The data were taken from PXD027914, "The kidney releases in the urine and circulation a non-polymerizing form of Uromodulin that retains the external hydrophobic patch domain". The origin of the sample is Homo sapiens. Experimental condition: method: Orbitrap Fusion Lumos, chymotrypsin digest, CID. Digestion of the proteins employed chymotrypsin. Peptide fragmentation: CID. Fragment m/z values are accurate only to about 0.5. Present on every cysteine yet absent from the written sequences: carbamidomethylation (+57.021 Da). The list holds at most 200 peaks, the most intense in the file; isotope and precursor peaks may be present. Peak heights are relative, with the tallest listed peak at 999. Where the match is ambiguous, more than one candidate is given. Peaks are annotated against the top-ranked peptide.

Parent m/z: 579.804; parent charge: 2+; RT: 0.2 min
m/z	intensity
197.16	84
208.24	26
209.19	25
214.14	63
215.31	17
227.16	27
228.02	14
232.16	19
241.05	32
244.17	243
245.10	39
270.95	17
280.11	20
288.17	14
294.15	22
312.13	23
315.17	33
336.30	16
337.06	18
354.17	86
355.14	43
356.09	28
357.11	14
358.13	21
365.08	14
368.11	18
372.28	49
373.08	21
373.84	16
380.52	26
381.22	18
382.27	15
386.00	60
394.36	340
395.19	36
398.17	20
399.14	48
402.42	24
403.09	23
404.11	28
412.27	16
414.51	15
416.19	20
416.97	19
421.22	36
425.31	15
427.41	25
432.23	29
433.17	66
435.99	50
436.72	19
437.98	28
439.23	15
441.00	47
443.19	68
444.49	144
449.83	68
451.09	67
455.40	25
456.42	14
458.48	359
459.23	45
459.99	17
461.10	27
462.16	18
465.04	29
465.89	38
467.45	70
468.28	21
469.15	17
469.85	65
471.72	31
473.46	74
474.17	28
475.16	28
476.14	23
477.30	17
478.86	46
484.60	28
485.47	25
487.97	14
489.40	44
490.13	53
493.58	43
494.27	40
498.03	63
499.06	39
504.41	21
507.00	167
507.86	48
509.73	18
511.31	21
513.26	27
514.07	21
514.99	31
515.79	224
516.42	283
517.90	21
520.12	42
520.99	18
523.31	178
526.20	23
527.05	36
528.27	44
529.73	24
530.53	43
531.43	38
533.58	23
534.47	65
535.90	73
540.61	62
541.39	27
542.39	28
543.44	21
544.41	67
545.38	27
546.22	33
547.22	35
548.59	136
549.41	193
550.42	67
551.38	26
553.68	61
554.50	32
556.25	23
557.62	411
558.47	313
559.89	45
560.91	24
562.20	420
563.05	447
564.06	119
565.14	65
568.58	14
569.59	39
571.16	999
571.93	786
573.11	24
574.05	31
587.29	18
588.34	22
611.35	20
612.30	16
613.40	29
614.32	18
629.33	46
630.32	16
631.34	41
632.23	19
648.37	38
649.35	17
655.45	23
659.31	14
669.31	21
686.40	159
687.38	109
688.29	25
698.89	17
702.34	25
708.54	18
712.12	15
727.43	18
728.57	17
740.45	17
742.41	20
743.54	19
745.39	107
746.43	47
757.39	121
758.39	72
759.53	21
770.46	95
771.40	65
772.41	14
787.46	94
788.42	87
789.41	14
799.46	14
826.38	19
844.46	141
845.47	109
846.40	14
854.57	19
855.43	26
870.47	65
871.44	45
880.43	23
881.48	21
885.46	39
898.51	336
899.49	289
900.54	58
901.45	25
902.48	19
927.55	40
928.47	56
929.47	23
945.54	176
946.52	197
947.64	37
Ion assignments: {"571.16": "parent-H2O++", "458.48": "b9++", "394.36": "b8++", "898.51": "b9-NH3", "244.17": "y2", "945.54": "y9", "507.00": "b10++", "686.40": "y6", "844.46": "y8", "757.39": "y7", "770.46": "b8-NH3", "787.46": "b8", "354.17": "y3-H2O", "197.16": "b2-NH3", "758.39": "y7 M+1", "214.14": "b2", "372.28": "y3", "629.33": "y5", "528.27": "y4", "631.34": "b7", "513.26": "b6-NH3", "611.35": "y5-H2O", "632.23": "b7 M+1", "630.32": "y5 M+1"}
First choice: GRTSAGTRQPQ, probability 99%
PTMs: none | Calculated monoisotopic mass: 1157.5901 Da | Share of listed intensity explained: 29% | Backbone bonds with an ion: 9 of 10 | Species: Homo sapiens